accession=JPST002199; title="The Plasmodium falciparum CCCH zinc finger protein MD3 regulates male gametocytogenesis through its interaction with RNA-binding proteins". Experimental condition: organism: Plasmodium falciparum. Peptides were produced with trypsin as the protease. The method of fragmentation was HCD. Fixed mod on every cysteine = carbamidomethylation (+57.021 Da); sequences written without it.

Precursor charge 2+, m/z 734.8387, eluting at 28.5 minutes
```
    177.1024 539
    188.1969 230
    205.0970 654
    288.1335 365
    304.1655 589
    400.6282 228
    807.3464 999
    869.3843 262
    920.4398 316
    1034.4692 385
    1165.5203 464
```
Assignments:
| m/z | ion |
|---|---|
| 807.3464 | y7+ |
| 920.4398 | y8+ |
| 1034.4692 | y9+ |
| 1165.5203 | y10+ |
| 205.0970 | b2+ |
| 304.1655 | b3+ |
| 177.1024 | a2+ |
Leading candidate: GFVMNISENNESK
Certainty: 90%
Could also be: n/a
PTMs: none | Molecular formula: C61H97N17O23S | Precursor error: -2.4 ppm | Backbone bonds with an ion: 5 of 12 | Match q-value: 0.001